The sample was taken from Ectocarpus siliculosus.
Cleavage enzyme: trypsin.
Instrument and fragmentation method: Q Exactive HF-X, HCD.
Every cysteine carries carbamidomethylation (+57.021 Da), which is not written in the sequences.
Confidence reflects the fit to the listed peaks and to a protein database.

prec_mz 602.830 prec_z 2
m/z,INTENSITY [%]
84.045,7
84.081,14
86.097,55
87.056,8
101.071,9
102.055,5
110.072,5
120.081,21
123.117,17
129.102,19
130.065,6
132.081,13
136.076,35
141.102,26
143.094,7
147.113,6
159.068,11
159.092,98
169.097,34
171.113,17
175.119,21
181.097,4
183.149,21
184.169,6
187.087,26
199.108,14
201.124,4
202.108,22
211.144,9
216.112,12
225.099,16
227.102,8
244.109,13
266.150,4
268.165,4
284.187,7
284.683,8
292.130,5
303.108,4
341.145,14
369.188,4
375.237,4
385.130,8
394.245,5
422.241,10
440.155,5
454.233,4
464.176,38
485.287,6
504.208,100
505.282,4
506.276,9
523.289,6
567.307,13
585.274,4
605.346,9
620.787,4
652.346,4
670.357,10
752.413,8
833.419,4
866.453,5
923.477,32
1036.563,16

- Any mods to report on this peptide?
  No, none.

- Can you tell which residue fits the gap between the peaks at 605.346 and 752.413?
  The step is 147.067; phenylalanine (F) has residue mass 147.068 and matches it.

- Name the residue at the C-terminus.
  R (arginine).

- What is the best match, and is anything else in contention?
  APLGNFVMTVR (very high)

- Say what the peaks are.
  86.097 is imm L/I; 87.056 is imm N; 120.081 is imm F; 141.102 is a2; 169.097 is b2; 175.119 is y1; 268.165 is int PLG; 375.237 is y3; 506.276 is y4; 567.307 is y10(2+); 605.346 is y5; 752.413 is y6; 866.453 is y7; 923.477 is y8; 1036.563 is y9

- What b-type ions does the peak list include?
  b2.